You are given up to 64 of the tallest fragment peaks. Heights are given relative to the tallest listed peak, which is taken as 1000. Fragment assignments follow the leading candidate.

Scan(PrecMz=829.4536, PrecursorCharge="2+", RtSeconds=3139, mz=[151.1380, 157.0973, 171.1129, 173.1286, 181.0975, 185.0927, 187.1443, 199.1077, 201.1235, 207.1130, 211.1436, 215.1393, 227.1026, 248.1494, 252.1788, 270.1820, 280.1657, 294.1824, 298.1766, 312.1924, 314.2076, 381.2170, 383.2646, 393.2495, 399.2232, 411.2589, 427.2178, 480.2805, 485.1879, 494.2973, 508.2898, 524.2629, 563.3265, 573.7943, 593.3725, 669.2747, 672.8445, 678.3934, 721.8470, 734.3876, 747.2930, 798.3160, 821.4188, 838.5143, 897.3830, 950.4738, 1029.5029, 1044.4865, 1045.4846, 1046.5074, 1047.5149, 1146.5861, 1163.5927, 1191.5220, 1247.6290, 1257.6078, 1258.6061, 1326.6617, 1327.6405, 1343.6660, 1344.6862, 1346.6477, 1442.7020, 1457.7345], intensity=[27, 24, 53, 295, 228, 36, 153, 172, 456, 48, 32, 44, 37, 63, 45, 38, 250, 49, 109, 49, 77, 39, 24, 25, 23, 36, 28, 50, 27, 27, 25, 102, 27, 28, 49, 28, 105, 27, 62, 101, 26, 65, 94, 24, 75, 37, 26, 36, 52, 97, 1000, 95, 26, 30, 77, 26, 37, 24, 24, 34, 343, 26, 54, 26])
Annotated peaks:
151.14,y1 +K(+4)
508.29,y4 +EEV
734.39,y6 +PE
821.42,y7 +S
1047.51,y9 +PE
524.26,y9++
1146.59,y10 +V
573.79,y10++
1247.63,y11 +T
1344.69,y12 +P
672.84,y12++
201.12,b2 +TV
314.21,b3 +L
411.26,b4 +P
1029.50,y9-H2O
1326.66,y12-H2O
393.25,b4-H2O
494.30,b5-H2O
593.37,b6-H2O
173.13,a2
383.26,a4
157.10,internal SP-CO
171.11,internal PT-CO
181.10,internal PT-H2O
185.09,internal SP
199.11,internal PT
211.14,internal LP
227.10,internal PE
280.17,internal PTV-H2O
294.18,internal LPT-H2O
298.18,internal PTV
312.19,internal LPT
427.22,internal TVPE
485.19,internal PEEE
669.27,internal PESPEE
First choice: TVLPTVPESPEEEVK(+4) [90%]
Stretches of unproven order: T1-V2, P7-E8, P10-E11, E12-V14

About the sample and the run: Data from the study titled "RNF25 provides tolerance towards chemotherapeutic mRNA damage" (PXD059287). Biological source: Homo sapiens. Protease for the digest: trypsin. Mass spectrometer Q Exactive Plus, fragmentation HCD.